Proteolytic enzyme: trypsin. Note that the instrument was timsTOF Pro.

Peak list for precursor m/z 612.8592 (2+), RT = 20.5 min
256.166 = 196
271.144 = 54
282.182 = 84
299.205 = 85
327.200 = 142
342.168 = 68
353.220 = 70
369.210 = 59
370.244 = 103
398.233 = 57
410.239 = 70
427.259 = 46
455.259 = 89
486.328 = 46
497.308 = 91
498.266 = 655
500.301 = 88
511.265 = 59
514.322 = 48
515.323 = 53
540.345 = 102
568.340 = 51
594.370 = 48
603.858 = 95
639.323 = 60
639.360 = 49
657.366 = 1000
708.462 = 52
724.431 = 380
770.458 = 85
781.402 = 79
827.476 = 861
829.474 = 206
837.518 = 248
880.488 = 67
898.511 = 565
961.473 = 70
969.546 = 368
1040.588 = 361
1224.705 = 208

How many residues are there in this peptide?
It contains 12 residues.

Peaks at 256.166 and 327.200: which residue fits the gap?
The match is alanine (A): gap 71.034, residue mass 71.037.

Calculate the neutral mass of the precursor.
Computed: 1223.704 Da. Method: (m/z − 1.00728) × 2.

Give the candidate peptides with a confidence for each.
LAAAAGLPNWIK
How sure: 0.99

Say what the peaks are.
657.366 (y5); 770.458 (y6); 827.476 (y7); 898.511 (y8); 969.546 (y9); 1040.588 (y10); 256.166 (b3); 327.200 (b4); 398.233 (b5); 455.259 (b6); 568.340 (b7); 299.205 (a4); 370.244 (a5); 540.345 (a7); 603.858 (parent-H2O++); 1224.705 (parent); 511.265 (int. LPNW)

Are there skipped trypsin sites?
No.

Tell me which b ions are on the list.
b3, b4, b5, b6 and b7.

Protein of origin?
Thiazole synthase (thiG, B2UQ18), residues 91 to 102.

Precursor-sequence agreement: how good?
Theory gives m/z 612.8586; the error is then +1.0 ppm.